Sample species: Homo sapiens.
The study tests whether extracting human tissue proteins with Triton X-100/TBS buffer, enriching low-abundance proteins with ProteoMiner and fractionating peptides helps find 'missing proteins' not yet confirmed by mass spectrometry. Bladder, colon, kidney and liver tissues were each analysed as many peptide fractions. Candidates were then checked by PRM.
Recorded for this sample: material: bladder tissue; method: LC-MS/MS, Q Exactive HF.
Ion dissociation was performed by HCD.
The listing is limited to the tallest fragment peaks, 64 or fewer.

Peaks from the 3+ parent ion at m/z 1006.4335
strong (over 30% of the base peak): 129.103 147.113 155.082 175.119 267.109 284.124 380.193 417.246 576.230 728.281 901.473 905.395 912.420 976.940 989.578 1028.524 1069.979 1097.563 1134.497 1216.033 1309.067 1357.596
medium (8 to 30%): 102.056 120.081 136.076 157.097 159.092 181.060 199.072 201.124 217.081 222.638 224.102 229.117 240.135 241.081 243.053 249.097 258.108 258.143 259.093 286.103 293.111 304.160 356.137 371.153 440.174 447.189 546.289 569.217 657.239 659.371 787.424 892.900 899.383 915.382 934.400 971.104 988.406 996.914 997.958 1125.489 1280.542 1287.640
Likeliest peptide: ESSPGEYEWEYDEEEEKNQLEIER (confidence 99%)
PTMs: none
Chemical formula: C129H185N31O53
Error: +1.7 ppm
Explained intensity: 53%
Source protein: Spliceosome associated factor 3, U4/U6 recycling protein (SART3, Q15020)
Residues: 77-100
Taxon: Homo sapiens
Matched peaks:
- 102.056: a1
- 136.076: imm(Y)
- 159.092: imm(W)
- 175.119: y1
- 199.072: b2-H2O
- 217.081: b2
- 284.124: PGE internal
- 286.103: b3-H2O
- 304.160: y2
- 371.153: SPGE internal
- 417.246: y3
- 440.174: b5-H2O
- 447.189: PGEY internal
- 546.289: y4
- 569.217: b6-H2O
- 576.230: PGEYE internal
- 659.371: y5
- 787.424: y6
- 901.473: y7
- 905.395: y21^3+
- 912.420: y14^2+
- 976.940: y15^2+
- 1069.979: y16^2+
- 1125.489: y17-H2O^2+
- 1134.497: y17^2+
- 1216.033: y18^2+
- 1280.542: y19^2+
- 1287.640: y10
- 1309.067: y20^2+
- 1357.596: y21^2+